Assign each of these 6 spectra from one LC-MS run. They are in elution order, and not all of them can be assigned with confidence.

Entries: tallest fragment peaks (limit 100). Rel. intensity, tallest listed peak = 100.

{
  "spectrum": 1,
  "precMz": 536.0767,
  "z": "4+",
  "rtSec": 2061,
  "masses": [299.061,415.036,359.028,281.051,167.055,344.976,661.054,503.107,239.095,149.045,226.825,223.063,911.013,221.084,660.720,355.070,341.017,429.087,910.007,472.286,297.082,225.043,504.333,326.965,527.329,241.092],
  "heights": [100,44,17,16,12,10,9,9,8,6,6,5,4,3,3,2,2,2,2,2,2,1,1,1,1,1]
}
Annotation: 527.329 b(5) 2+
Ranked matches:
1) [TMTpro]-SASAK[TMTpro]PAEK[TMTpro]PSR	0.60

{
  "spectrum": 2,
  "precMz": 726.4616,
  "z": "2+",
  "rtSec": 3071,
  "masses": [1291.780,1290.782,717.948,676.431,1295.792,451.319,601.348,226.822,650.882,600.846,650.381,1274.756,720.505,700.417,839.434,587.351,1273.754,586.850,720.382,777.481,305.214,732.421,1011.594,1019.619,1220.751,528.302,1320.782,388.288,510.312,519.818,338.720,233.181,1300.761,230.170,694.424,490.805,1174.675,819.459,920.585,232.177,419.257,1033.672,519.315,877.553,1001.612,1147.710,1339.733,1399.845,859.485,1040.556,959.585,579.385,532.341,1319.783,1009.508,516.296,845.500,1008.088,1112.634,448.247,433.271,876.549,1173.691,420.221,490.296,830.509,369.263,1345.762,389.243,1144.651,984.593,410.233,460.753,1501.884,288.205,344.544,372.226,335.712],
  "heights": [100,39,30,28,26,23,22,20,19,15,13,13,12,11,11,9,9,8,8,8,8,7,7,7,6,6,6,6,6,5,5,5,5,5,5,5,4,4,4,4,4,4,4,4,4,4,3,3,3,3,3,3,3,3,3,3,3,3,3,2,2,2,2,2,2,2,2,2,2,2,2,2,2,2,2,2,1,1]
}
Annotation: 451.319 y(1) +K[TMTpro], 720.505 y(3) +LR, 920.585 y(5) +AE, 1033.672 y(6) +I, 419.257 b(1) +[TMTpro]-N, 532.341 b(2) +I, 732.421 b(4) +AE, 845.500 b(5) +L, 1001.612 b(6) +R, 717.948 precursor-NH3 2+, 305.214 cleaved tag
Ranked matches:
1) [TMTpro]-NIAELRK[TMTpro]	0.95
Mods: a TMTpro tag on the N-terminus and a TMTpro tag on K7
Calculated monoisotopic mass: 1450.9117 Da
Intensity explained: 16%
Cleavages seen: 5 of 6

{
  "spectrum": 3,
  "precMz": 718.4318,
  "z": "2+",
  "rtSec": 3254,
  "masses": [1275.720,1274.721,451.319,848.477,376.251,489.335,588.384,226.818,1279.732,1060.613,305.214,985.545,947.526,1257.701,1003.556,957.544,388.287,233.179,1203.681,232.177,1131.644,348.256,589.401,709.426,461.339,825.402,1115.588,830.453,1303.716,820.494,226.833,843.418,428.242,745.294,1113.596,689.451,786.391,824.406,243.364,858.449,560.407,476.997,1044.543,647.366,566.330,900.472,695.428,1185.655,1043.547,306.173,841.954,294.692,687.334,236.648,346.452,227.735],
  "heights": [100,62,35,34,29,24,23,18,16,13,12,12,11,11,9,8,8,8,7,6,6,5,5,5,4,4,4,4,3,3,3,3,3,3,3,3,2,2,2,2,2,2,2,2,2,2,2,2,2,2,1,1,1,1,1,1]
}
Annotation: 451.319 y(1) +K[TMTpro], 588.384 y(2) +H, 947.526 y(5) +VEM, 1060.613 y(6) +L, 376.251 b(1) +[TMTpro]-A, 489.335 b(2) +L, 985.545 b(6), 830.453 y(4)-H2O, 348.256 a(1), 461.339 a(2), 560.407 a(3), 957.544 a(6), 709.426 precursor-H2O 2+, 305.214 cleaved tag
Ranked matches:
1) [TMTpro]-ALVEMHK[TMTpro]	0.95
Mods: a TMTpro tag on the N-terminus and a TMTpro tag on K7
Calculated monoisotopic mass: 1434.8514 Da
Intensity explained: 35%
Cleavages seen: 4 of 6

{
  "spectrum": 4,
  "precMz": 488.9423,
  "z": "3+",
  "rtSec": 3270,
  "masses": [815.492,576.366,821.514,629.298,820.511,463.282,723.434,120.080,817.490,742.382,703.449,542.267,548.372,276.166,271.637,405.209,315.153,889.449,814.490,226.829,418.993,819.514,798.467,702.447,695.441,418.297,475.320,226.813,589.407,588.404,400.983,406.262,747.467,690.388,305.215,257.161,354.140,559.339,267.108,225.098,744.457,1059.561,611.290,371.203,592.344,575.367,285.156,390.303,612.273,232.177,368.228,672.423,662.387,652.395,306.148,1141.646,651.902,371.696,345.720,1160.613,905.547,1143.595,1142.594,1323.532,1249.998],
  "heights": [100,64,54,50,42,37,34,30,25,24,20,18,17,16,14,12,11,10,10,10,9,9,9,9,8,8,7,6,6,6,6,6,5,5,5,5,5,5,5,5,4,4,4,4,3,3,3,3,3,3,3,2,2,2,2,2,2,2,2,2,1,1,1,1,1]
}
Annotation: 276.166 y(2) +TR, 405.209 y(3) +E, 542.267 y(4) +H, 271.637 y(4) 2+, 629.298 y(5) +S, 315.153 y(5) 2+, 742.382 y(6) +L, 371.696 y(6) 2+, 889.449 y(7) +F, 1059.561 y(9) +GL, 406.262 b(1) +[TMTpro]-T, 463.282 b(2) +G, 576.366 b(3) +L, 723.434 b(4) +F, 611.290 y(5)-H2O, 612.273 y(5)-NH3, 306.148 y(5)-H2O 2+, 905.547 b(6)-H2O, 548.372 a(3), 695.441 a(4), 225.098 int. SH, 267.108 int. HE, 354.140 int. SHE, 120.080 Imm-F, 305.215 cleaved tag
Ranked matches:
1) [TMTpro]-TGLFLSHETR	0.99
Mods: a TMTpro tag on the N-terminus
Calculated monoisotopic mass: 1463.8057 Da
Intensity explained: 49%
Cleavages seen: 8 of 9

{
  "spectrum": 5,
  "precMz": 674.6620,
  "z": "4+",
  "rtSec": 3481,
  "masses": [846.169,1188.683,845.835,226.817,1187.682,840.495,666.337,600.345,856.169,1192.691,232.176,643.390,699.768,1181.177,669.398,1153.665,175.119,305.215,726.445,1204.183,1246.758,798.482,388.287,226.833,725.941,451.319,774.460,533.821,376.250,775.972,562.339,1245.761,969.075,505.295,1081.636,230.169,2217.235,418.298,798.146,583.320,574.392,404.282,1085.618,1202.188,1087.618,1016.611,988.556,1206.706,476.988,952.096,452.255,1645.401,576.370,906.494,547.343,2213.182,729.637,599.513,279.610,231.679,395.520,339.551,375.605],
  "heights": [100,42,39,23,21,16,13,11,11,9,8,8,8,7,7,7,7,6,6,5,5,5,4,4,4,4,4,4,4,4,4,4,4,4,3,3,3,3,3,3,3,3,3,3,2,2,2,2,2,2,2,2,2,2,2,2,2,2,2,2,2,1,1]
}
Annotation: 175.119 y(1) +R, 600.345 y(5), 1245.761 y(8) +VNK[TMTpro], 376.250 b(1) +[TMTpro]-A, 505.295 b(2) +E, 533.821 b(4) 2+ +EK[TMTpro], 669.398 b(7) 2+ +GTL, 725.941 b(8) 2+ +I, 583.320 y(5)-NH3, 1206.706 b(6)-H2O, 305.215 cleaved tag, 726.445 b(8) 2+ isotope, 1246.758 y(8) isotope
Ranked matches:
1) [TMTpro]-AEEK[TMTpro]GTLIVNK[TMTpro]PQSLR	0.90
Mods: a TMTpro tag on the N-terminus, a TMTpro tag on K4 and a TMTpro tag on K11
Calculated monoisotopic mass: 2694.6214 Da
Intensity explained: 14%
Cleavages seen: 7 of 15

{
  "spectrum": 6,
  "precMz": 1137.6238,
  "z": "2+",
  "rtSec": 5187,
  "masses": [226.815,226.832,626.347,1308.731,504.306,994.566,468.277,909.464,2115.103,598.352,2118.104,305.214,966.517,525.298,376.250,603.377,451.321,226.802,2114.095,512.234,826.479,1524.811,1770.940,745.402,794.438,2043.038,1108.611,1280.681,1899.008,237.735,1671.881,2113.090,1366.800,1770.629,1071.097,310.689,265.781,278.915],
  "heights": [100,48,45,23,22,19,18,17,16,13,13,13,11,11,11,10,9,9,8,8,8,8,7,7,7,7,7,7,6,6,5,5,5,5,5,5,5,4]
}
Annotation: 826.479 y(8), 994.566 y(10) +PA, 1108.611 y(11) +N, 1308.731 y(13) +SL, 1524.811 y(15) +TD, 1671.881 y(16) +F, 1770.940 y(17) +V, 1899.008 y(18) +Q, 376.250 b(1) +[TMTpro]-A, 504.306 b(2) +Q, 603.377 b(3) +V, 966.517 b(6) +FTD, 1280.681 b(9) +SLN, 305.214 cleaved tag
Ranked matches:
1) [TMTpro]-AQVFTDSLNPAPLEALAGR	0.90
Mods: a TMTpro tag on the N-terminus
Calculated monoisotopic mass: 2273.2340 Da
Intensity explained: 29%
Cleavages seen: 8 of 18

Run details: The sample was digested using trypsin. Mass spectrometer: Orbitrap Fusion Lumos.